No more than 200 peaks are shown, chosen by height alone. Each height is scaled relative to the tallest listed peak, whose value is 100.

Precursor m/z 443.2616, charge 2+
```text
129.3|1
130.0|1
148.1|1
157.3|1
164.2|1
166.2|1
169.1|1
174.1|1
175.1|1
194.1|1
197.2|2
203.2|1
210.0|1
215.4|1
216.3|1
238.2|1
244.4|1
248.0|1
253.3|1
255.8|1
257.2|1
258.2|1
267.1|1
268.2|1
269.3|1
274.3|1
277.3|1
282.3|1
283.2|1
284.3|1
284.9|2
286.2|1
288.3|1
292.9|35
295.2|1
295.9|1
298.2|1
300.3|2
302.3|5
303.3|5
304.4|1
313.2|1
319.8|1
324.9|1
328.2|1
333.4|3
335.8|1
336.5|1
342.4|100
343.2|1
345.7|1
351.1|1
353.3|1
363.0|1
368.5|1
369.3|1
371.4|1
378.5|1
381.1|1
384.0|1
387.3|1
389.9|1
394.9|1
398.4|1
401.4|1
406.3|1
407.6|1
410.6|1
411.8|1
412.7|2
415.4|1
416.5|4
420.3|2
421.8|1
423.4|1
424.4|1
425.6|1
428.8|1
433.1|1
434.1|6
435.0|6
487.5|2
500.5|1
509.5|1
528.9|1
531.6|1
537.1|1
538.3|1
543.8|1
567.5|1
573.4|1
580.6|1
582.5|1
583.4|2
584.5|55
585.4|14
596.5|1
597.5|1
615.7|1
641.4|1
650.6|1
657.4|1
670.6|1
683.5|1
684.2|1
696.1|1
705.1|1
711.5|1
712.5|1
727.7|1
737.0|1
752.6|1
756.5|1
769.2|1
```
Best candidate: SDVPAIKR - 99%
Elemental formula: C38H68N12O12; Bond coverage: 5 of 7; Protein: galacturonan 1,4-alpha-galacturonidase (M408DRAFT_66885, A0A0C2XLR1); Residues: 39-46; Species: Serendipita vermifera
Fragment ions: 292.9 = y5++, 302.3 = b3, 303.3 = y2, 342.4 = y6++, 416.5 = y3, 487.5 = y4, 584.5 = y5, 585.4 = y5 M+1

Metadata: Sample species: Serendipita vermifera MAFF 305830. Sample conditions: method: 2D LC-MS/MS, LTQ Orbitrap. Enzyme used for proteolysis: trypsin. Fragment tolerance: 0.5 m/z.